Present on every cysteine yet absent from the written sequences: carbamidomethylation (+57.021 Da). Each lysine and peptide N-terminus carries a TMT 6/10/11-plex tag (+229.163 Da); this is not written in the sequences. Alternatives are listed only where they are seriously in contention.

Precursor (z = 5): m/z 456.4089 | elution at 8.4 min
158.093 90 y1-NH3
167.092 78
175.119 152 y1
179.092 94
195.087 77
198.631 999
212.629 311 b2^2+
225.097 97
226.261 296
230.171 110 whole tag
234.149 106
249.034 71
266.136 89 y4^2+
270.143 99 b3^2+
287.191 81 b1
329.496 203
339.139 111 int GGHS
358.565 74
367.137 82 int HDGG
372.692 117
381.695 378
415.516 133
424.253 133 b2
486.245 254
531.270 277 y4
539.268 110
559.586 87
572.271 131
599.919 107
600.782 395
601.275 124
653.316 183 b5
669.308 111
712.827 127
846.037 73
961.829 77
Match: GHDGGHSHGGDM(ox)SNRPVCR 0.90
Mods: oxidation on M12 | Elemental formula: C86[13C]4H141N34[15N]O31S2 | Theoretical neutral mass: 2277.0079 Da | Mass error: +0.1 ppm | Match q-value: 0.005 | Source protein: Serine/threonine-protein phosphatase 1 regulatory subunit 10 (PPP1R10, Q96QC0) | Location: 895-913 | Protein's organism: Homo sapiens | Measured neutral mass: 2277.008 Da

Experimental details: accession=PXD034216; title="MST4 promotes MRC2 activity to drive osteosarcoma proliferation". Taxon: Homo sapiens. The sample: strain: SaOS-2; material: osteosarcoma cells; tmt mix: MST4 overexpression and empty vector control, three replicates each. Digestion enzyme: trypsin. The fragmentation method was HCD, and the measurements were made on Orbitrap Fusion.